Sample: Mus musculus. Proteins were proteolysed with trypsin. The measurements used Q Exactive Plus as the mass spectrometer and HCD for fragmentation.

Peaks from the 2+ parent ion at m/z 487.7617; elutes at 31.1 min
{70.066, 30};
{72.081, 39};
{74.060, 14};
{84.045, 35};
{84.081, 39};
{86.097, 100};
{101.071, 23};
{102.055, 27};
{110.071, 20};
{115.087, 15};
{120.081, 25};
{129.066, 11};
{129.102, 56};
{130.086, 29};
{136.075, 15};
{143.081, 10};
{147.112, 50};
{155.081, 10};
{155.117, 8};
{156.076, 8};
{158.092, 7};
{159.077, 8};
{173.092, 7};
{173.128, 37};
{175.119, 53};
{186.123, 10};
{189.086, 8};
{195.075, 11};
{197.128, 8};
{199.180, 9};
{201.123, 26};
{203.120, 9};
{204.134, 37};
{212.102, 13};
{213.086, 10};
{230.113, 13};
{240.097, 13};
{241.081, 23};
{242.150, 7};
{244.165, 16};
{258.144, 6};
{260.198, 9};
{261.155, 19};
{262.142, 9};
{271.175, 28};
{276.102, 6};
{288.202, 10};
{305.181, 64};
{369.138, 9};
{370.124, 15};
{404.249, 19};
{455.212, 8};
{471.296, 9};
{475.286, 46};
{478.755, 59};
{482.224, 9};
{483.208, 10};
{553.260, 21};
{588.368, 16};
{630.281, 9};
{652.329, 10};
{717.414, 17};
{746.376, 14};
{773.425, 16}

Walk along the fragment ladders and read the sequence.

At charge 2+, a precursor m/z of 487.7617 gives a neutral mass of 973.509 Da.

y series, reading in from the C-terminus, initial value water plus a proton (19.018):
y1 147.112: +128.094 = K
y2 204.134: +57.022 = G
y3 305.181: +101.047 = T
y4 404.249: +99.068 = V
y5 475.286: +71.037 = A
y6 588.368: +113.082 = L/I
y7 717.414: +129.046 = E
The last y ion falls 257.10 short of MH+, which corresponds to possibly A + W, or C(+57.02) + P, or E + Q (order not shown)

Partial sequence: <257.10>ELAVTGK. Each L may be isoleucine.

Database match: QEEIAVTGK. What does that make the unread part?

257.10 = QE (calculated 257.101)
Calculated mass 973.508 Da; observed 973.509 Da.

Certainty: almost certain, 99%
Fragment matches:
y1+	147.11
y2+	204.13
y3+	305.18
y4+	404.25
y5+	475.29
y6+	588.37
y7+	717.41
y1-H2O+	129.10
y1-NH3+	130.09
y2-H2O+	186.12
b2-H2O+	240.10
b2-NH3+	241.08
b3-H2O+	369.14
b3-NH3+	370.12
b4-H2O+	482.22
b4-NH3+	483.21
b5-H2O+	553.26
b6-H2O+	652.33
a1+	101.07
a2+	230.11
precursor-H2O++	478.76
int(TG)	159.08
int(VT-CO)	173.13
int(VT)	201.12
int(VTG)	258.14
imm V	72.08
imm T	74.06
imm E-H2O	84.05
imm K-NH3	84.08
imm L/I	86.10
imm E	102.06